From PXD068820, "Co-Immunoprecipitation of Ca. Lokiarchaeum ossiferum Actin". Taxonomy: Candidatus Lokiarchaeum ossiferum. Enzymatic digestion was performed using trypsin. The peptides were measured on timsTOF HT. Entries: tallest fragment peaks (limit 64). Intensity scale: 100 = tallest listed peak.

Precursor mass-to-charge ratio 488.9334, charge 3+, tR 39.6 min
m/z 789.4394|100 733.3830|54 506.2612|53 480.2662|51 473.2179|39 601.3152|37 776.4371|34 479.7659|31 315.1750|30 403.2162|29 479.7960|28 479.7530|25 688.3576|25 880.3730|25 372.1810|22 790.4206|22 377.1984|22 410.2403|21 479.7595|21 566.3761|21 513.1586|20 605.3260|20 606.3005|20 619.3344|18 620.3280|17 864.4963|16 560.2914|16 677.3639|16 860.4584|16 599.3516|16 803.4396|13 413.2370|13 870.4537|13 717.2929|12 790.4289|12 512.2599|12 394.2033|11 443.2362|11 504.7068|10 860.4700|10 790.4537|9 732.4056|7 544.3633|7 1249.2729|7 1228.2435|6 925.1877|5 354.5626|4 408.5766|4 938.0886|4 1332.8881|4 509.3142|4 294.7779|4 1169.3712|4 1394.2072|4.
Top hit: KFTEVAGIEIETK (0.99)
Modified residues: none; Formula: C66H109N15O22; Error: -6.0 ppm; Matched intensity: 43%; Cleavages seen: 6 of 12; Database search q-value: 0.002; Protein match: Isocitrate dehydrogenase (NADP(+)) (NEF87_000071, A0ABY6HMJ4); Precursor neutral mass: 1463.778 Da
Peak labels: y3 at 377.1984, y5 at 619.3344, y6 at 732.4056, y7 at 789.4394, y8 at 860.4700, y9++ at 480.2662, b4 at 506.2612, b5 at 605.3260, b7 at 733.3830, y5-H2O at 601.3152, b9-NH3++ at 479.7530, internal GIEI at 413.2370, internal EIET at 473.2179